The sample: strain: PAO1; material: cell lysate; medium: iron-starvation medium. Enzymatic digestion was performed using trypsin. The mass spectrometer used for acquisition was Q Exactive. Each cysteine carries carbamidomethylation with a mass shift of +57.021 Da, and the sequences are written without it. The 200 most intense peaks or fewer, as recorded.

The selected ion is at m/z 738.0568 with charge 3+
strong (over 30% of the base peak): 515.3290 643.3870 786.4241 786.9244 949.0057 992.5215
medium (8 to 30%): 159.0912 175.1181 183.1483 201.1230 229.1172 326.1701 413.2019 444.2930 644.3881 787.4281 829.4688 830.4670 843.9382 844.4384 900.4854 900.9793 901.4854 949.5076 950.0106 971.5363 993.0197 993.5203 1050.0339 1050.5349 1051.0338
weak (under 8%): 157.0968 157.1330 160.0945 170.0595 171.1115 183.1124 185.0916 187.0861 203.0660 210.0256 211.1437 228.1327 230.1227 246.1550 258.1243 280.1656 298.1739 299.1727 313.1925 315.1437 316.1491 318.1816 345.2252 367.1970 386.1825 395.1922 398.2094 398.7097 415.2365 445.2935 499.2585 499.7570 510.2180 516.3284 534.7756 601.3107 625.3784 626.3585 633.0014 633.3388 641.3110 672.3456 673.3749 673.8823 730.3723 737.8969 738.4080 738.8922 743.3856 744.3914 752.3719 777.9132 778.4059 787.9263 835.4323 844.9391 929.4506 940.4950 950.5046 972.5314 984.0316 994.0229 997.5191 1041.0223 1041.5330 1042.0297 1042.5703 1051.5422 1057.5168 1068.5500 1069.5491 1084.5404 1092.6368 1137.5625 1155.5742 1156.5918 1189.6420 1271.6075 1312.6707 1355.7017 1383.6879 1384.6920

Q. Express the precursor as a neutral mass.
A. The m/z less the proton mass (1.00728), all multiplied by 3, is 2211.149 Da.

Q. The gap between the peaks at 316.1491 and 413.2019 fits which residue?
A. The separation is 97.0528, consistent with proline (P) at residue mass 97.0528.

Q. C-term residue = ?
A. Arginine, i.e. R.

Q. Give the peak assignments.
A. 157.0968 [internal-SP-CO] | 159.0912 [Imm-W] | 160.0945 [Imm-W iso1] | 171.1115 [internal-AV] | 175.1181 [y_1] | 183.1483 [internal-PL-CO] | 185.0916 [internal-SP] | 201.1230 [a_2] | 203.0660 [internal-DS] | 211.1437 [internal-PL] | 229.1172 [b_2] | 230.1227 [b_2 iso1] | 246.1550 [y_2] | 258.1243 [internal-AW] | 280.1656 [internal-SPL-H2O] | 298.1739 [internal-SPL] | 299.1727 [internal-QAV] | 315.1437 [internal-WQ] | 316.1491 [b_3] | 326.1701 [internal-PLD] | 345.2252 [y_3] | 386.1825 [internal-AWQ] | 395.1922 [b_4-H2O] | 413.2019 [b_4] | 415.2365 [y_7^2] | 444.2930 [y_4] | 445.2935 [y_4 iso1] | 515.3290 [y_5] | 516.3284 [y_5 iso1] | 601.3107 [internal-PERFA] | 626.3585 [y_6-NH3] | 633.0014 [y_17^3] | 633.3388 [y_17^3 iso1] | 641.3110 [b_6] | 643.3870 [y_6] | 644.3881 [y_6 iso1] | 672.3456 [internal-PERFAA] | 673.3749 [y_12^2] | 673.8823 [y_12^2 iso1] | 777.9132 [y_14-NH3^2] | 786.4241 [y_14^2] | 786.9244 [y_14^2 iso1] | 787.4281 [y_14^2 iso2] | 787.9263 [y_14^2 iso3] | 829.4688 [y_7] | 830.4670 [y_7 iso1] | 835.4323 [y_15-NH3^2] | 843.9382 [y_15^2] | 844.4384 [y_15^2 iso1] | 844.9391 [y_15^2 iso2] | 900.4854 [y_16^2] | 900.9793 [y_16^2 iso1] | 901.4854 [y_16^2 iso2] | 940.4950 [y_17-NH3^2] | 949.0057 [y_17^2] | 949.5076 [y_17^2 iso1] | 950.0106 [y_17^2 iso2] | 950.5046 [y_17^2 iso3] | 971.5363 [y_9] | 972.5314 [y_9 iso1] | 992.5215 [y_18^2] | 993.0197 [y_18^2 iso1] | 993.5203 [y_18^2 iso2] | 994.0229 [y_18^2 iso3] | 1041.0223 [y_19-H2O^2] | 1041.5330 [y_19-H2O^2 iso1] | 1042.0297 [y_19-H2O^2 iso2] | 1042.5703 [y_10] | 1050.0339 [y_19^2] | 1050.5349 [y_19^2 iso1] | 1051.0338 [y_19^2 iso2] | 1051.5422 [y_19^2 iso3] | 1189.6420 [y_11] | 1383.6879 [b_13] | 1384.6920 [b_13 iso1]

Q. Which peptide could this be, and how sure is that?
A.
- IDSPLDPERFAAAWQAVVAR [very high]